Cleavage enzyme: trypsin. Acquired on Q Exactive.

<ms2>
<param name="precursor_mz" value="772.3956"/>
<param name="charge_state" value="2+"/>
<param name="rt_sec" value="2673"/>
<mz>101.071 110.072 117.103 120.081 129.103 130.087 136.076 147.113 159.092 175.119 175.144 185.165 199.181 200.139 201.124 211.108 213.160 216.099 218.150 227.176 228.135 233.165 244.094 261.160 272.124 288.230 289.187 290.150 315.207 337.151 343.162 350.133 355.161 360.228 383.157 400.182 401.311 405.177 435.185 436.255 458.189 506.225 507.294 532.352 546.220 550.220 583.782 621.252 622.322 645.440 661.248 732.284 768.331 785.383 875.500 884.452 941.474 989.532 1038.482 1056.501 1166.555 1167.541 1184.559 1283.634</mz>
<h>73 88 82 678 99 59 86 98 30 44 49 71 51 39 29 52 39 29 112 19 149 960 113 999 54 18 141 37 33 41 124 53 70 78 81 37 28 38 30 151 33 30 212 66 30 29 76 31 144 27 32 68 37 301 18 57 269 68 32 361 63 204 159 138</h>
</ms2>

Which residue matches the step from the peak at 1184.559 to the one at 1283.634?
Gap of 99.075 observed, consistent with residue mass 99.068 for valine (V).

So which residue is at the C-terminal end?
Lysine [K].

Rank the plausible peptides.
FLVQDGVYDAFAAK
Assignment confidence: 0.99

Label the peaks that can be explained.
mz,ion
101.07,imm Q
120.08,imm F
129.10,y1-H2O
130.09,y1-NH3
136.08,imm Y
147.11,y1
185.17,internal-LV-CO
200.14,y2-H2O
201.12,y2-NH3
213.16,internal-LV
216.10,internal-QD-CO
218.15,y2
228.14,internal-VQ
233.17,a2
244.09,internal-QD
261.16,b2
272.12,internal-DGV
289.19,y3
290.15,internal-AFA
343.16,internal-VQD
350.13,internal-YDA
360.23,b3
400.18,internal-VQDG
405.18,internal-DAFA
435.19,internal-DGVY
436.26,y4
507.29,y5
583.78,y11-H2O²⁺
622.32,y6
785.38,y7
884.45,y8
941.47,y9
1038.48,y10-H2O
1056.50,y10
1166.56,y11-H2O
1167.54,y11-NH3
1184.56,y11
1283.63,y12

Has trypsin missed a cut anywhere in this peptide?
None were missed.